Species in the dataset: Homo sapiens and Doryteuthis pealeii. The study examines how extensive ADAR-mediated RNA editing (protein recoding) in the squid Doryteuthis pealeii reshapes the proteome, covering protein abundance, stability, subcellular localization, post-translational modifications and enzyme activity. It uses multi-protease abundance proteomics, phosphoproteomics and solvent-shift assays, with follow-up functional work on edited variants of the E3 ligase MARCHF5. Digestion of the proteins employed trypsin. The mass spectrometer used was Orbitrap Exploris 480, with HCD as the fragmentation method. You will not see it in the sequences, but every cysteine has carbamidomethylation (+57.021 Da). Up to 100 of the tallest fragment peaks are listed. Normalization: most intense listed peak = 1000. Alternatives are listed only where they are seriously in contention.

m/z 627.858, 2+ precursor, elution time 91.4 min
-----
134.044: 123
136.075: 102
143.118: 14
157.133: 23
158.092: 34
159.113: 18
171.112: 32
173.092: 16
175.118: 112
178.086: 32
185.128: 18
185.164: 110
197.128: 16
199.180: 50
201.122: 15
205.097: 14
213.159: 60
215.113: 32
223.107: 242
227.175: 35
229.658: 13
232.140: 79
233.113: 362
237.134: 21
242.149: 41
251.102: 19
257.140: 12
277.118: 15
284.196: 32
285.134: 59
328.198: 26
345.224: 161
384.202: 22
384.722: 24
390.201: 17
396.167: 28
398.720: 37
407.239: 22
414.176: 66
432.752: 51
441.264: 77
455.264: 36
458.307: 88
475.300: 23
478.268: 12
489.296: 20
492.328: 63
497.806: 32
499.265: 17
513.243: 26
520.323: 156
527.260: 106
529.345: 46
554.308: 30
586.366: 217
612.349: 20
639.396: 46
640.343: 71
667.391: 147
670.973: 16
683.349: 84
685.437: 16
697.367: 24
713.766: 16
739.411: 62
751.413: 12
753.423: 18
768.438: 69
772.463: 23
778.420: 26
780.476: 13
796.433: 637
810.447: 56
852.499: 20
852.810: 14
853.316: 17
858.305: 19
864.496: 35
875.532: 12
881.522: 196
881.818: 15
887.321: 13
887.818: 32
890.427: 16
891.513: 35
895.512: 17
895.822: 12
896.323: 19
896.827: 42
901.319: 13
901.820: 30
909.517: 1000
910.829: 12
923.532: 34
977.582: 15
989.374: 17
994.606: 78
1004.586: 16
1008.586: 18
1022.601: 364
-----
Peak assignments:
y1 +D	134.044
y2 +V	233.113
b2 +LG	171.112
b3 +L	284.196
b5 +VH	520.323
b6 +F	667.391
b7 +E	796.433
b7²⁺	398.720
b8 +L	909.517
b8²⁺	455.264
b9 +L	1022.601
b7-H2O	778.420
b8-H2O	891.513
b9-H2O	1004.586
a2	143.118
a5	492.328
a6	639.396
a7	768.438
a8	881.522
a9	994.606
internal LV-CO	185.164
internal LL-CO	199.180
internal LV	213.159
internal LL	227.175
internal VH	237.134
internal HF-CO	257.140
internal FE	277.118
internal HF	285.134
internal VHF	384.202
internal FEL	390.201
internal HFE-H2O	396.167
internal GLVH	407.239
internal HFE	414.176
internal VHFE	513.243
internal HFEL	527.260
Proposed sequence: LGLVHFELLVD [very strong, 99%]
PTMs: none; Calculated monoisotopic mass: 1253.7020 Da; Intensity explained: 62%; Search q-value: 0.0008; From protein: Na+/K+ ATPase beta subunit (A4LAB0); Measured neutral mass: 1253.701 Da